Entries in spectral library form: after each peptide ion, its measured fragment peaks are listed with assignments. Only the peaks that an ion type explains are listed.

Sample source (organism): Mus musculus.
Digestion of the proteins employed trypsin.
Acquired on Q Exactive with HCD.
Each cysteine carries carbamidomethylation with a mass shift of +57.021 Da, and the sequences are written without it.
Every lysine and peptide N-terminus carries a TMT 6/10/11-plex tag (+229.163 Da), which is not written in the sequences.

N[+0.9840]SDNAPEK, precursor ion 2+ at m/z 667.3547
345.197(100) (b1)
230.170(50) (tag ion)
602.371(43) (y3)
376.276(27) (y1)
989.510(23) (y7)
547.257(16) (b3)
732.335(12) (b5)
661.297(11) (b4)
787.450(10) (y5)
704.341(9) (a5)
673.406(8) (y4)
P(correct): 0.99

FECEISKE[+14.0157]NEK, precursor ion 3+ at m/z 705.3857
230.170(100) (tag ion)
376.276(24) (y1)
377.239(14) (b1)
349.244(11) (a1)
506.282(11) (b2)
795.354(11) (b4)
619.360(9) (y3)
478.286(7) (a2)
762.420(6) (y4)
908.438(6) (b5)
505.319(6) (y2)
666.311(5) (b3)
804.935(5) (y9(2+))
660.401(5) (y7(2+))
767.358(5) (a4)
603.859(5) (y6(2+))
P(correct): 0.90

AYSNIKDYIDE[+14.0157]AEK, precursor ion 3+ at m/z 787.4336
230.170(100) (tag ion)
625.860(38) (b7(2+))
376.276(32) (y1)
719.413(19) (y4)
301.207(17) (b1)
821.949(16) (b10(2+)+i)
821.447(14) (b10(2+))
665.345(11) (b4)
834.441(11) (y5)
505.318(10) (y2)
273.212(9) (a1)
464.271(8) (b2)
576.356(8) (y3)
1110.588(7) (y7)
707.391(7) (b8(2+))
136.076(5) (immonium Y)
P(correct): 0.90